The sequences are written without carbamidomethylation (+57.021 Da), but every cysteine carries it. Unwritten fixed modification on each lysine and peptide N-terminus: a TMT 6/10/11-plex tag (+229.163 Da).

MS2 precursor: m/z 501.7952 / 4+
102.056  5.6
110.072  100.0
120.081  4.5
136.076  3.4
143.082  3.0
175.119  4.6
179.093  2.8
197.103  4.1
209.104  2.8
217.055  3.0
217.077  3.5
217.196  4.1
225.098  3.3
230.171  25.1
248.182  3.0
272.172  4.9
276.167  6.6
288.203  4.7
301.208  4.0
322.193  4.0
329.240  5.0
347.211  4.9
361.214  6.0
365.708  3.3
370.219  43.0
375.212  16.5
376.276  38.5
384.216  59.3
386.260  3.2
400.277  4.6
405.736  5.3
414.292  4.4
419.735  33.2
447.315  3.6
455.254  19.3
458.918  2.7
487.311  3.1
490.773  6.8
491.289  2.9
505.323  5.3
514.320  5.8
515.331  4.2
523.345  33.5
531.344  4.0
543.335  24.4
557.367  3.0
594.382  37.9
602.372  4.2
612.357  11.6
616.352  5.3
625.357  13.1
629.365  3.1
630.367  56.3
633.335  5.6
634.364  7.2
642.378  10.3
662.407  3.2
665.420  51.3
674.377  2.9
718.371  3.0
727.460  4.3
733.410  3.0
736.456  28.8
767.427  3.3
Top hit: VANQIKEEEEK, good, 90%
Chemical formula: C79[13C]12H153N18[15N]3O28
Monoisotopic mass: 2003.1508 Da
Precursor mass error: +0.5 ppm
Bonds covered: 8 of 10
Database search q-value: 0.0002
Organism: Rattus norvegicus
Neutral mass: 2003.152 Da
Stretches of unproven order: K6-E8
Explained peaks: 102.056 is E immonium | 230.171 is whole tag | 329.240 is b1 | 376.276 is y1 | 400.277 is b2 | 419.735 is y10⁴⁺ | 487.311 is y2-H2O | 505.323 is y2 | 514.320 is b3 | 616.352 is y3-H2O | 625.357 is y6²⁺ | 634.364 is y3 | 642.378 is b4
Probable co-eluting peptide: ALESHAAAFK, charge 3, m/z 501.63; its peaks: 414.292 is b2 | 523.345 is y2 | 543.335 is b3 | 594.382 is y3 | 630.367 is b4 | 665.420 is y4 | 736.456 is y5 | 767.427 is b5

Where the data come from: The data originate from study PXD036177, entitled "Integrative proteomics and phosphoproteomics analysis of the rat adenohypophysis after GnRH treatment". The biological material was derived from Rattus norvegicus. The sample: material: adenohypophysis; multiplexed conditions: negative control and GnRH (gonadorelin) treated. Enzyme used for proteolysis: trypsin. Spectra were recorded on Q Exactive HF using HCD fragmentation.